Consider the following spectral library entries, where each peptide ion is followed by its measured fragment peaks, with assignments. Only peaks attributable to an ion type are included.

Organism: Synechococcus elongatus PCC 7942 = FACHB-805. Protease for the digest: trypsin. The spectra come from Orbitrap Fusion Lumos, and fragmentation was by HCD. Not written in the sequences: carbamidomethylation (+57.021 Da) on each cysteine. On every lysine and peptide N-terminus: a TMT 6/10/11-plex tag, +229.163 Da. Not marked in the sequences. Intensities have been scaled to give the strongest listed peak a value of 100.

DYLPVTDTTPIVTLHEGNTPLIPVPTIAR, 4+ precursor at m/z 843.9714
110.071	7	H immonium
169.134	21	internal-PV-CO
175.119	7	y(1)
183.149	18	internal-LP-CO
197.129	11	internal-PV
211.144	17	internal-LP
217.082	6	internal-TD
230.170	6	cleaved tag
279.174	6	y(5)(2+)
310.213	6	internal-LPV
345.198	6	b(1)
377.239	13	y(7)(2+)
411.261	5	internal-LPVT
508.261	16	b(2)
540.314	7	y(5)-NH3
557.341	39	y(5)
593.351	7	a(3)
621.345	72	b(3)
753.462	100	y(7)
817.467	29	b(5)
866.545	7	y(8)
918.516	6	b(6)
1033.541	11	b(7)
1076.682	12	y(10)
1140.593	8	b(19)-NH3(2+)
1235.636	10	b(9)
1348.796	6	y(13)
1477.832	6	y(14)
1478.842	6	y(14) isotope
Confidence: very strong

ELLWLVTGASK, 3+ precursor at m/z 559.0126
159.077	17	internal-TG
159.092	53	W immonium
173.129	6	internal-VT-CO
201.123	6	internal-VT
230.171	34	cleaved tag
359.213	12	b(1)
376.276	56	y(1)
463.308	46	y(2)
472.297	30	b(2)
534.346	27	y(3)
585.382	100	b(3)
591.367	67	y(4)
692.415	72	y(5)
743.466	13	a(4)
771.461	89	b(4)
791.483	15	y(6)
884.545	43	b(5)
Confidence: very strong